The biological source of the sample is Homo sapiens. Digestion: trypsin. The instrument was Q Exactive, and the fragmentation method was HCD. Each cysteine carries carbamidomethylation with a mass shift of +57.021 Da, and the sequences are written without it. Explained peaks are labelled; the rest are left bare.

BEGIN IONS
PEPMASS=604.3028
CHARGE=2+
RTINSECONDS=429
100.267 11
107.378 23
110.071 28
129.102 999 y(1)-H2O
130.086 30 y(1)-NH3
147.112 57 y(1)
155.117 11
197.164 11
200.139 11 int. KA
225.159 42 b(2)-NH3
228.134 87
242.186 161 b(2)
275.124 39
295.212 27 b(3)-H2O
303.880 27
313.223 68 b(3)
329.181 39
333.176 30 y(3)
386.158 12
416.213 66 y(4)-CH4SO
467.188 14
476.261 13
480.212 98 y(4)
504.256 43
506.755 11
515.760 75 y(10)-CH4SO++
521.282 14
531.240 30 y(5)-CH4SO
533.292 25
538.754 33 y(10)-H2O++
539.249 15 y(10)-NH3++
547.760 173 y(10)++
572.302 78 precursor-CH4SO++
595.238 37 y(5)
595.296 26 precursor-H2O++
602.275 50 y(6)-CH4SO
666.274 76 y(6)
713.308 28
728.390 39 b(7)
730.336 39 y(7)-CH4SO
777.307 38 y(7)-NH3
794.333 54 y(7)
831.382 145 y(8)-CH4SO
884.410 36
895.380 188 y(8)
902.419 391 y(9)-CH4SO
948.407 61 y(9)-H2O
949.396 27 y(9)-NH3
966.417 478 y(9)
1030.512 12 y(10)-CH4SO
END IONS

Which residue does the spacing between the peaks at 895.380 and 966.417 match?
That is a gap of 71.037, so it matches alanine (A) (residue mass 71.037).

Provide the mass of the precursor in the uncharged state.
It is 1206.591 Da, since (m/z − 1.00728) × 2 gives that value.

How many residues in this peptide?
11 residues in total.

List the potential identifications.
LKATQADM[+15.9949]GEK - firm

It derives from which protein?
FYVE and coiled-coil domain-containing protein 1 (FYCO1, Q9BQS8), residues 1049 to 1059.

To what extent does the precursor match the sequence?
Using the theoretical m/z of 604.3030, one obtains an error of -0.3 ppm.